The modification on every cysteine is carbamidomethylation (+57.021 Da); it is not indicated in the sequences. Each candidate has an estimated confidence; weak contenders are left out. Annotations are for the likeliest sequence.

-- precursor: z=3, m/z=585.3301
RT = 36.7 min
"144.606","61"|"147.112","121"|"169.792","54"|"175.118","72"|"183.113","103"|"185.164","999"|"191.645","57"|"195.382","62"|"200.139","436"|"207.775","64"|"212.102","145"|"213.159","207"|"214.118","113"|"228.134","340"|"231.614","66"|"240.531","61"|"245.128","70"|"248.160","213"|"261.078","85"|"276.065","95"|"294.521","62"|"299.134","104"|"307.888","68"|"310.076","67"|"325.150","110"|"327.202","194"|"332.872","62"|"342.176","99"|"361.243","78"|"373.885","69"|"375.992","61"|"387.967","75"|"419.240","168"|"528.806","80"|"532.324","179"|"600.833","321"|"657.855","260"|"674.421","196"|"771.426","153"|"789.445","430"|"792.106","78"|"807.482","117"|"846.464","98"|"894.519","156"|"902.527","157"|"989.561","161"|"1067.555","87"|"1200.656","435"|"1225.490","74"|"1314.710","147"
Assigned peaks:
147.112	y1
248.160	y2
361.243	y3
674.421	y6
789.445	y7
902.527	y8
989.561	y9
1200.656	y11
600.833	y11 2+
1314.710	y12
657.855	y12 2+
771.426	y14 2+
213.159	b2
327.202	b3
185.164	a2
200.139	internal NI-CO
212.102	internal NP
214.118	internal VN
228.134	internal NI
299.134	internal PNS
342.176	internal NIN
Hits: {"LVNINPNSLN[Deamidated]ANKITK": "95%"}
Modifications: deamidation on N10; Chemical formula: C76H132N22O25; Calculated mass: 1752.9734 Da; Error: -2.8 ppm; Matched intensity: 68%; Cleavages seen: 11 of 15; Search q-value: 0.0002; Precursor neutral mass: 1752.968 Da

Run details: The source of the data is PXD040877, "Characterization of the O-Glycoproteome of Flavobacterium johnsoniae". Sampled organism(s): Flavobacterium johnsoniae UW101. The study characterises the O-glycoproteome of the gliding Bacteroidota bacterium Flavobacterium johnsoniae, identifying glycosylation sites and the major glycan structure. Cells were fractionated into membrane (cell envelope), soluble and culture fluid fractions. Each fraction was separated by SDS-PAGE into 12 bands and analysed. Conditions of this sample: strain: UW101; extract: SDS-PAGE gel bands, trypsin digest. Proteolytic enzyme: trypsin. MS used: Orbitrap Fusion Lumos.